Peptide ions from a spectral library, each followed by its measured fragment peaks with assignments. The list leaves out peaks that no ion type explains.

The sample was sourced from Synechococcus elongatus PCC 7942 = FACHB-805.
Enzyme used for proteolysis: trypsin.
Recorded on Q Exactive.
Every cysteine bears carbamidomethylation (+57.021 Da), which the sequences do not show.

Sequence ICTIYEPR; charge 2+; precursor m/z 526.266
102.055  21 "E immonium"
112.087  43 "R-17 immonium"
133.043  148 "C(cam) immonium"
136.076  111 "Y immonium"
157.108  21 "y1-18"
158.092  61 "y1-17"
175.119  225 "y1"
187.144  96 "TI-28 internal"
197.128  41 "TI-18 internal"
215.139  81 "TI internal"
234.091  89 "CT-28 internal"
244.075  76 "CT-18 internal"
246.127  104 "a2"
254.161  22 "y2-18"
255.145  380 "y2-17"
262.085  76 "CT internal"
272.171  1000 "y2"
274.122  169 "b2"
293.113  53 "YE internal"
357.159  98 "b3-18"
375.169  72 "b3"
378.202  28 "TIY internal"
401.214  76 "y3"
564.277  399 "y4"
677.361  285 "y5"
778.409  639 "y6"
920.427  20 "y7-18"
938.440  245 "y7"
Confidence: very strong, 99%

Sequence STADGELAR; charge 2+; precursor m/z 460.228
102.055  83 "E immonium"
112.087  57 "R-17 immonium"
145.061  35 "DG-28 internal"
145.097  219 "TA-28 internal"
155.081  101 "TA-18 internal"
157.133  31 "LA-28 internal"
158.092  124 "y1-17"
159.076  92 "AD-28 internal"
161.092  749 "a2"
171.076  827 "b2-18"
173.055  42 "DG internal"
173.092  132 "TA internal"
175.119  529 "y1"
185.128  41 "LA internal"
187.071  153 "AD internal"
189.087  360 "b2"
229.129  93 "y2-17"
242.113  186 "b3-18"
244.093  64 "ADG internal"
246.156  121 "y2"
288.118  39 "TAD internal"
300.155  74 "GEL internal"
302.098  140 "DGE internal"
342.213  96 "y3-17"
359.240  291 "y3"
373.135  69 "ADGE internal"
415.181  32 "DGEL internal"
488.282  82 "y4"
528.277  33 "y5-17"
545.304  1000 "y5"
642.319  66 "y6-18"
643.308  46 "y6-17"
660.331  711 "y6"
713.359  62 "y7-18"
714.344  36 "y7-17"
731.367  928 "y7"
Confidence: very strong, 99%

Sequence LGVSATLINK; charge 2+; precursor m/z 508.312
129.102  800 "y1-18"
130.086  181 "y1-17"
143.118  599 "a2"
147.113  300 "y1"
171.113  822 "b2"
242.113  318 "SAT-18 internal"
244.129  323 "y2-17"
260.124  376 "SAT internal"
261.155  1000 "y2"
270.180  104 "b3"
286.176  108 "y5-17^2"
357.213  112 "b4"
373.208  313 "SATL internal"
374.239  439 "y3"
487.324  178 "y4"
511.286  135 "b6-18"
529.297  103 "b6"
588.371  274 "y5"
659.407  240 "y6"
746.440  711 "y7"
845.507  98 "y8"
902.532  256 "y9"
Confidence: very strong, 99%

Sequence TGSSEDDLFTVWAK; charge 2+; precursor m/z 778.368
102.055  207 "E immonium"
120.081  188 "F immonium"
129.102  258 "y1-18"
130.086  188 "y1-17"
131.082  388 "a2"
145.061  65 "GS internal"
147.076  143 "SS-28 internal"
147.113  410 "y1"
157.061  183 "SS-18 internal"
159.076  1000 "b2"
159.091  341 "W immonium"
175.071  112 "SS internal"
189.087  107 "SE-28 internal"
199.071  124 "SE-18 internal"
200.140  73 "y2-18"
201.123  118 "y2-17"
217.082  154 "SE internal"
218.113  67 "a3"
218.150  531 "y2"
228.098  208 "b3-18"
246.108  230 "b3"
286.154  64 "VW internal"
315.130  162 "b4-18"
332.109  76 "SED internal"
344.145  72 "DDL internal"
387.203  65 "y3-17"
404.229  836 "y3"
447.137  71 "SEDD internal"
503.298  293 "y4"
604.345  276 "y5"
751.413  339 "y6"
864.498  118 "y7"
979.522  123 "y8"
1094.553  216 "y9"
1223.593  106 "y10"
1310.627  90 "y11"
Confidence: very strong, 99%

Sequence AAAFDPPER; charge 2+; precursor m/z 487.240
102.055  21 "E immonium"
112.087  14 "R-17 immonium"
115.087  268 "a2"
120.081  307 "F immonium"
143.081  437 "b2"
175.119  154 "y1"
186.123  17 "a3"
191.118  164 "AF-28 internal"
199.108  26 "PE-28 internal"
214.118  290 "b3"
219.113  56 "AF internal"
227.102  38 "PE internal"
235.108  30 "FD-28 internal"
249.637  85 "y4^2"
263.102  51 "FD internal"
334.139  34 "AFD internal"
384.187  29 "y3-17"
401.215  60 "y3"
480.256  32 "y4-18"
481.240  66 "y4-17"
498.267  1000 "y4"
613.293  32 "y5"
760.360  15 "y6"
831.393  20 "y7"
Confidence: very strong, 99%

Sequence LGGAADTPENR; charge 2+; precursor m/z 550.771
101.071  173 "GA-28 internal"
102.055  56 "E immonium"
112.087  64 "R-17 immonium"
115.087  77 "AA-28 internal"
129.066  239 "GA internal"
143.081  55 "AA internal"
143.118  223 "a2"
158.093  109 "y1-17"
171.113  586 "b2"
175.119  353 "y1"
186.087  370 "GGA internal"
187.072  45 "AD internal"
200.103  66 "GAA internal"
227.102  76 "PE internal"
228.134  953 "b3"
257.124  239 "GGAA internal"
271.176  251 "a4"
272.135  109 "y2-17"
288.119  32 "ADT internal"
289.162  399 "y2"
299.171  163 "b4"
357.164  53 "y6-18^2"
392.682  67 "y7-18^2"
498.231  176 "y4-17"
515.257  737 "y4"
599.277  76 "y5-17"
616.305  1000 "y5"
713.322  104 "y6-18"
714.311  55 "y6-17"
731.331  592 "y6"
784.356  57 "y7-18"
802.369  551 "y7"
873.401  91 "y8"
930.427  171 "y9"
987.448  547 "y10"
Confidence: very strong, 99%